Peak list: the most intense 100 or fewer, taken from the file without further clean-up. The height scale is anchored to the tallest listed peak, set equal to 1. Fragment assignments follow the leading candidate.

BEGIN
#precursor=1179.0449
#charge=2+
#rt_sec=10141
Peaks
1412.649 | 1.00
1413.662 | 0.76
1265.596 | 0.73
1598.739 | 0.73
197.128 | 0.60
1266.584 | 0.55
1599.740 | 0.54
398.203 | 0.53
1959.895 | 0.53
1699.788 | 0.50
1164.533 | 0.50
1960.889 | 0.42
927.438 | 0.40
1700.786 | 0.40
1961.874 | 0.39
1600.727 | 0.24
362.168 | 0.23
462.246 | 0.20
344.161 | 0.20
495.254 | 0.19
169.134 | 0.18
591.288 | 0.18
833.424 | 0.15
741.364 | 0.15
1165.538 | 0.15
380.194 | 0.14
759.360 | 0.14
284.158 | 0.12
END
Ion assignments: 462.25 is y3, 591.29 is y4, 833.42 is y6, 1164.53 is y9, 1265.60 is y10, 1412.65 is y11, 1598.74 is y12, 1699.79 is y13, 1959.90 is y15, 197.13 is b2, 284.16 is b3, 398.20 is b4, 495.25 is b5, 759.36 is b7, 380.19 is b4-H2O, 741.36 is b7-H2O, 927.44 is b8-H2O, 169.13 is a2, 344.16 is int PYT-H2O, 362.17 is int PYT, 1165.54 is y9 isotope, 1413.66 is y11 isotope, 1599.74 is y12 isotope, 1700.79 is y13 isotope, 1960.89 is y15 isotope
Proposed peptide: [Delta:H(2)C(2)]-VASNPYTWFTMEALEETWR, 90%
Mods: an acetaldehyde adduct on the N-terminus | Calculated mass: 2356.0834 Da | Share of listed intensity explained: 89% | Cleavages seen: 12 of 18 | Protein: Spectrin alpha chain, non-erythrocytic 1 (Sptan1, P16546) | Residues: 2162-2180 | Neutral mass: 2356.075 Da

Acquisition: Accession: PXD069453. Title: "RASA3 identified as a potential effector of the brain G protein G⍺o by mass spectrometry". This sample is of Mus musculus origin. Sample details: material: whole brain lysate immunoprecipitate; treatment: control IgG IP; extract: gel plug in-gel tryptic digest. Enzymatic digestion was performed using trypsin. Spectra were acquired on Q Exactive Plus.